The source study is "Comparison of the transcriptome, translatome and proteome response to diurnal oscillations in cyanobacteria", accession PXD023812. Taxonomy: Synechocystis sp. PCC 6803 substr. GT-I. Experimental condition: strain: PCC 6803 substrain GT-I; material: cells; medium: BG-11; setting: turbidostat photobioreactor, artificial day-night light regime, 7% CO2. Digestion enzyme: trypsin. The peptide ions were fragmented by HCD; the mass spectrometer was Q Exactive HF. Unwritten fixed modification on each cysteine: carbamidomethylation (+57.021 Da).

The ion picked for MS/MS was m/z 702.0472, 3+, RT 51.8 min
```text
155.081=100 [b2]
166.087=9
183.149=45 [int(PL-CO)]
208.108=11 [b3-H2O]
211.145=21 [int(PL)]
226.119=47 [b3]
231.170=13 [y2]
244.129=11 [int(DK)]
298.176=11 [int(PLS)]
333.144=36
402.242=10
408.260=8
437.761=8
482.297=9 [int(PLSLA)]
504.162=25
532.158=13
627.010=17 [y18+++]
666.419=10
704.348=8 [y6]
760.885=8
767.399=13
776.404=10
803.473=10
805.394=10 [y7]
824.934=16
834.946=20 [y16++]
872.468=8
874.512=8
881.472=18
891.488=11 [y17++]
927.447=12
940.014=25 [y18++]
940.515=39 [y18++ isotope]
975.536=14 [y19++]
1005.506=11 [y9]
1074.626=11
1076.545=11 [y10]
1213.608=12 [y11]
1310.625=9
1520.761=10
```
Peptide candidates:
1. GPAPLSLALAHATVTDDDKLV: 0.99
Monoisotopic mass: 2103.1212 Da
Precursor error: -0.7 ppm
Organism: Synechocystis sp.
Neutral mass: 2103.120 Da
Specificity: one end was not made by the enzyme